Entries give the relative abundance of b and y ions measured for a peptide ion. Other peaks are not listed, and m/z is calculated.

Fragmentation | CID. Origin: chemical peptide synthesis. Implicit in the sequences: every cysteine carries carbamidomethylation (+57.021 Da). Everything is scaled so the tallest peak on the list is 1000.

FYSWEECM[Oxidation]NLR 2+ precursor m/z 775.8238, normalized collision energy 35
288.203 ... 60 [y2]
311.139 ... 200 [b2]
398.171 ... 180 [b3]
402.246 ... 120 [y3]
419.681 ... 20 [y6(2+)]
484.202 ... 30 [y7(2+)]
549.281 ... 180 [y4]
577.242 ... 180 [y8(2+)]
584.250 ... 60 [b4]
620.758 ... 680 [y9(2+)]
702.290 ... 160 [y10(2+)]
709.312 ... 580 [y5]
713.293 ... 130 [b5]
838.355 ... 950 [y6]
842.336 ... 100 [b6]
967.397 ... 1000 [y7]
1002.366 ... 40 [b7]
1149.402 ... 40 [b8]
1153.476 ... 450 [y8]
1240.509 ... 800 [y9]
1263.445 ... 30 [b9]
1376.529 ... 110 [b10]

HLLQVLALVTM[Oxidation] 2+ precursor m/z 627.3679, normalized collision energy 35
267.101 ... 440 [y2]
364.234 ... 20 [b3]
366.169 ... 340 [y3]
444.787 ... 40 [b8(2+)]
479.253 ... 290 [y4]
492.293 ... 100 [b4]
494.321 ... 100 [b9(2+)]
544.845 ... 250 [b10(2+)]
550.291 ... 210 [y5]
591.361 ... 160 [b5]
663.375 ... 50 [y6]
704.445 ... 180 [b6]
762.443 ... 40 [y7]
775.482 ... 400 [b7]
888.567 ... 560 [b8]
890.502 ... 50 [y8]
987.635 ... 1000 [b9]
1088.683 ... 190 [b10]

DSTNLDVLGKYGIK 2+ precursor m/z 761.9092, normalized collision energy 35
260.197 ... 70 [y2]
304.114 ... 90 [b3]
317.218 ... 310 [y3]
418.157 ... 20 [b4]
439.279 ... 20 [y8(2+)]
480.282 ... 1000 [y4]
496.792 ... 220 [y9(2+)]
522.272 ... 20 [b10(2+)]
531.241 ... 30 [b5]
553.334 ... 100 [y10(2+)]
603.804 ... 120 [b11(2+)]
608.377 ... 30 [y5]
610.356 ... 380 [y11(2+)]
632.314 ... 140 [b12(2+)]
646.268 ... 50 [b6]
660.880 ... 510 [y12(2+)]
665.398 ... 70 [y6]
688.856 ... 90 [b13(2+)]
745.336 ... 180 [b7]
778.482 ... 100 [y7]
858.420 ... 30 [b8]
877.551 ... 30 [y8]
915.442 ... 30 [b9]
992.578 ... 320 [y9]
1043.537 ... 390 [b10]
1206.600 ... 260 [b11]
1219.704 ... 190 [y11]
1263.622 ... 110 [b12]
1320.752 ... 30 [y12]
1376.706 ... 380 [b13]

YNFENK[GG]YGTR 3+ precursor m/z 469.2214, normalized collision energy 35
175.119 ... 30 [y1]
248.629 ... 100 [y4(2+)]
276.167 ... 40 [y2]
278.114 ... 270 [b2]
333.188 ... 710 [y3]
369.698 ... 170 [y5(2+)]
425.182 ... 140 [b3]
426.720 ... 210 [y6(2+)]
455.706 ... 140 [b6(2+)]
491.241 ... 60 [y7(2+)]
496.251 ... 620 [y4]
537.238 ... 80 [b7(2+)]
554.225 ... 80 [b4]
564.775 ... 1000 [y8(2+)]
565.749 ... 390 [b8(2+)]
616.273 ... 10 [b9(2+)]
621.797 ... 290 [y9(2+)]
668.267 ... 90 [b5]
738.389 ... 10 [y5]
852.432 ... 20 [y6]
910.405 ... 30 [b6]

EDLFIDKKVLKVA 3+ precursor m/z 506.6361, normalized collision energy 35
189.123 ... 20 [y2]
245.077 ... 20 [b2]
265.189 ... 20 [y5(2+)]
317.218 ... 10 [y3]
329.237 ... 20 [y6(2+)]
358.161 ... 20 [b3]
393.284 ... 1000 [y7(2+)]
430.302 ... 41 [y4]
431.221 ... 20 [b7(2+)]
450.797 ... 82 [y8(2+)]
495.269 ... 82 [b8(2+)]
529.371 ... 31 [y5]
580.874 ... 143 [y10(2+)]
601.345 ... 31 [b10(2+)]
637.416 ... 143 [y11(2+)]
657.466 ... 51 [y6]
665.392 ... 20 [b11(2+)]
694.929 ... 10 [y12(2+)]
714.927 ... 92 [b12(2+)]
733.340 ... 51 [b6]

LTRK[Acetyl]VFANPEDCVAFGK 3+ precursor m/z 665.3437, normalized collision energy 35
204.134 ... 30 [y2]
341.173 ... 10 [y6(2+)]
351.203 ... 100 [y3]
371.240 ... 10 [b3]
394.245 ... 10 [b6(2+)]
398.687 ... 10 [y7(2+)]
422.240 ... 80 [y4]
429.763 ... 70 [b7(2+)]
463.208 ... 10 [y8(2+)]
486.785 ... 260 [b8(2+)]
511.734 ... 1000 [y9(2+)]
521.308 ... 50 [y5]
535.311 ... 70 [b9(2+)]
541.346 ... 20 [b4]
568.756 ... 170 [y10(2+)]
599.833 ... 110 [b10(2+)]
604.274 ... 40 [y11(2+)]
640.414 ... 100 [b5]
657.346 ... 120 [b11(2+)]
677.808 ... 30 [y12(2+)]
681.339 ... 80 [y6]
737.361 ... 30 [b12(2+)]
786.896 ... 40 [b13(2+)]
787.482 ... 80 [b6]
796.366 ... 210 [y7]
822.414 ... 110 [b14(2+)]
858.520 ... 140 [b7]
890.446 ... 10 [y15(2+)]
895.948 ... 130 [b15(2+)]
924.459 ... 30 [b16(2+)]
925.408 ... 60 [y8]
940.970 ... 20 [y16(2+)]
972.562 ... 380 [b8]
1022.461 ... 630 [y9]
1136.504 ... 70 [y10]
1207.541 ... 10 [y11]

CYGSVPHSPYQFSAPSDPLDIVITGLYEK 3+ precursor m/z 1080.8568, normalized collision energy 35
324.101 ... 10 [b2]
381.123 ... 20 [b3]
439.219 ... 60 [y3]
552.303 ... 30 [y4]
567.223 ... 30 [b5]
575.821 ... 10 [y10(2+)]
609.324 ... 120 [y5]
664.276 ... 20 [b6]
680.890 ... 80 [y12(2+)]
710.372 ... 240 [y6]
712.309 ... 50 [b12(2+)]
738.403 ... 70 [y13(2+)]
755.825 ... 30 [b13(2+)]
781.919 ... 20 [y14(2+)]
791.343 ... 170 [b14(2+)]
801.335 ... 20 [b7]
823.456 ... 180 [y7]
830.446 ... 1000 [y15(2+)]
839.870 ... 40 [b15(2+)]
865.964 ... 180 [y16(2+)]
883.386 ... 30 [b16(2+)]
888.367 ... 60 [b8]
909.480 ... 50 [y17(2+)]
922.524 ... 200 [y8]
940.899 ... 260 [b17(2+)]
983.014 ... 50 [y18(2+)]
989.425 ... 20 [b18(2+)]
1035.609 ... 130 [y9]
1045.967 ... 50 [b19(2+)]
1047.044 ... 80 [y19(2+)]
1103.481 ... 30 [b20(2+)]
1128.575 ... 20 [y20(2+)]
1148.483 ... 40 [b10]
1150.635 ... 150 [y10]
1160.023 ... 160 [b21(2+)]
1177.102 ... 60 [y21(2+)]
1209.557 ... 110 [b22(2+)]
1220.618 ... 30 [y22(2+)]
1263.719 ... 40 [y11]
1266.099 ... 40 [b23(2+)]
1276.542 ... 70 [b11]
1289.147 ... 30 [y23(2+)]
1316.623 ... 110 [b24(2+)]
1337.674 ... 270 [y24(2+)]
1345.134 ... 10 [b25(2+)]
1360.772 ... 410 [y12]
1387.208 ... 20 [y25(2+)]
1401.676 ... 60 [b26(2+)]
1423.610 ... 70 [b12]
1430.724 ... 40 [y26(2+)]
1475.799 ... 50 [y13]
1483.208 ... 30 [b27(2+)]
1510.642 ... 60 [b13]
1540.766 ... 10 [y28(2+)]
1547.729 ... 20 [b28(2+)]
1562.831 ... 40 [y14]
1581.679 ... 420 [b14]
1659.884 ... 430 [y15]
1730.921 ... 30 [y16]
1817.953 ... 20 [y17]
1880.791 ... 30 [b17]

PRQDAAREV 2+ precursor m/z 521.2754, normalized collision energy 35
237.637 ... 40 [y4(2+)]
254.161 ... 470 [b2]
320.164 ... 20 [b6(2+)]
382.220 ... 100 [b3]
398.215 ... 380 [b7(2+)]
403.230 ... 50 [y3]
462.736 ... 440 [b8(2+)]
472.749 ... 90 [y8(2+)]
474.267 ... 50 [y4]
497.247 ... 1000 [b4]
545.304 ... 930 [y5]
568.284 ... 70 [b5]
639.321 ... 100 [b6]
660.331 ... 120 [y6]
788.390 ... 370 [y7]
924.465 ... 20 [b8]

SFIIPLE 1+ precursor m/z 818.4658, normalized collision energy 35
235.108 ... 10 [b2]
261.145 ... 30 [y2]
348.192 ... 140 [b3]
358.197 ... 1000 [y3]
461.276 ... 160 [b4]
471.281 ... 80 [y4]
558.329 ... 40 [b5]
584.365 ... 20 [y5]
671.413 ... 120 [b6]

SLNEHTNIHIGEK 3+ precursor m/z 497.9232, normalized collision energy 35
201.123 ... 80 [b2]
292.164 ... 20 [y5(2+)]
333.177 ... 50 [y3]
348.706 ... 10 [y6(2+)]
405.727 ... 20 [y7(2+)]
444.209 ... 20 [b4]
446.261 ... 80 [y4]
455.225 ... 20 [b8(2+)]
456.251 ... 60 [y8(2+)]
523.754 ... 90 [b9(2+)]
524.780 ... 160 [y9(2+)]
580.296 ... 130 [b10(2+)]
581.268 ... 20 [b5]
583.320 ... 70 [y5]
589.302 ... 90 [y10(2+)]
608.807 ... 20 [b11(2+)]
646.323 ... 1000 [y11(2+)]
673.328 ... 160 [b12(2+)]
682.315 ... 80 [b6]
696.404 ... 20 [y6]
702.865 ... 50 [y12(2+)]
796.358 ... 20 [b7]
810.447 ... 20 [y7]
909.442 ... 30 [b8]
911.495 ... 20 [y8]

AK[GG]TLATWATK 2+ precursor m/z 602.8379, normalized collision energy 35
248.160 ... 50 [y2]
314.182 ... 280 [b2]
319.198 ... 70 [y3]
415.230 ... 160 [b3]
505.277 ... 100 [y4]
528.314 ... 80 [b4]
529.785 ... 20 [b9(2+)]
567.319 ... 120 [y9(2+)]
606.325 ... 10 [y5]
677.362 ... 260 [y6]
700.399 ... 40 [b6]
790.446 ... 390 [y7]
886.478 ... 50 [b7]
891.493 ... 1000 [y8]
957.515 ... 50 [b8]
1058.563 ... 40 [b9]

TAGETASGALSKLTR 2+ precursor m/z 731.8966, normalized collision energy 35
230.114 ... 30 [b3]
276.167 ... 70 [y2]
359.156 ... 60 [b4]
389.251 ... 150 [y3]
423.264 ... 20 [y8(2+)]
460.204 ... 30 [b5]
466.780 ... 90 [y9(2+)]
502.298 ... 30 [y10(2+)]
517.346 ... 130 [y4]
531.241 ... 40 [b6]
537.775 ... 10 [b12(2+)]
552.822 ... 340 [y11(2+)]
604.378 ... 380 [y5]
617.344 ... 90 [y12(2+)]
618.273 ... 50 [b7]
644.841 ... 10 [b14(2+)]
645.854 ... 750 [y13(2+)]
675.294 ... 60 [b8]
681.373 ... 120 [y14(2+)]
717.462 ... 340 [y6]
746.332 ... 20 [b9]
788.499 ... 220 [y7]
845.520 ... 680 [y8]
859.416 ... 30 [b10]
932.552 ... 1000 [y9]
946.448 ... 20 [b11]
1003.589 ... 500 [y10]
1074.543 ... 30 [b12]
1104.637 ... 490 [y11]
1187.627 ... 80 [b13]
1233.680 ... 20 [y12]
1288.674 ... 80 [b14]
1290.701 ... 80 [y13]

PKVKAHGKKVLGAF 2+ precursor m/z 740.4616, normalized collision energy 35
226.155 ... 60 [b2]
294.145 ... 60 [y3]
325.223 ... 140 [b3]
407.229 ... 40 [y4]
506.297 ... 160 [y5]
578.353 ... 50 [y11(2+)]
593.893 ... 620 [b11(2+)]
622.404 ... 40 [b12(2+)]
627.888 ... 390 [y12(2+)]
634.392 ... 110 [y6]
657.922 ... 1000 [b13(2+)]
661.414 ... 560 [b6]
691.935 ... 830 [y13(2+)]
718.436 ... 230 [b7]
762.487 ... 60 [y7]
819.509 ... 460 [y8]
846.531 ... 260 [b8]
956.568 ... 260 [y9]
974.626 ... 160 [b9]
1027.605 ... 140 [y10]
1073.694 ... 120 [b10]
1155.700 ... 140 [y11]
1186.778 ... 40 [b11]